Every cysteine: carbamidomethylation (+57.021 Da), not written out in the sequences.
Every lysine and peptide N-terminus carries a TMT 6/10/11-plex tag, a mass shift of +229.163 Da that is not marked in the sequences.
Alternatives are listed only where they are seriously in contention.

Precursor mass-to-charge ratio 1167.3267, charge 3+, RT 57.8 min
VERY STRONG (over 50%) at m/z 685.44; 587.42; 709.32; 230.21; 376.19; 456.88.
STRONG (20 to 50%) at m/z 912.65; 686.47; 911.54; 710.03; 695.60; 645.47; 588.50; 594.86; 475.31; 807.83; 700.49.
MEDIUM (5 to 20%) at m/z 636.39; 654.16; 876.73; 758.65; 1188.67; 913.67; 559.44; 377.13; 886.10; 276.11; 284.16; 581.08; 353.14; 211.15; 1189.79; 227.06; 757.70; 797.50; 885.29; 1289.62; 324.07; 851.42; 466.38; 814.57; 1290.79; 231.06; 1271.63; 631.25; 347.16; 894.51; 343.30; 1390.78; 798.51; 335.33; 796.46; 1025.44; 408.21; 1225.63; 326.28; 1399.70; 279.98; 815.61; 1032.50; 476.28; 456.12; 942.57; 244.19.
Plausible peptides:
- KPLDFETQPVSSIVFQAENPEPLVK: 99%
Elemental formula: C153[13C]12H262N33[15N]3O46 | Error: +0.0 ppm | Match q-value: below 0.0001 | Protein: Cadherin-17 (Cdh17, Q9R100) | Position in protein: 516-540 | Observed mass: 3498.958 Da | Order not fixed by the main ion series: P2-L3, F5-E6, P9-V10, S12-Q16, A17-N19, P22-L23
Matched peaks: 376.19 y1 | 475.31 y2 | 685.44 y4 | 814.57 y5 | 911.54 y6 | 1225.63 y9 | 587.42 b1 | 797.50 b3 | 912.65 b4 | 456.88 b4(2+) | 1188.67 b6 | 594.86 b6(2+) | 1289.62 b7 | 645.47 b7(2+) | 709.32 b8(2+) | 807.83 b10(2+) | 851.42 b11(2+) | 796.46 y5-H2O | 1271.63 b7-H2O | 559.44 a1 | 377.13 y1 M+1 | 476.28 y2 M+1 | 686.47 y4 M+1 | 913.67 b4 M+1 | 1189.79 b6 M+1 | 1290.79 b7 M+1

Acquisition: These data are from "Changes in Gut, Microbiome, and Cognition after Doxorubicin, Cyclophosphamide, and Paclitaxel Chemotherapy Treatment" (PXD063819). Sample: Mus musculus. Enzyme: trypsin. Measured on Orbitrap Eclipse. The fragment scans are low resolution (about ±0.5 m/z).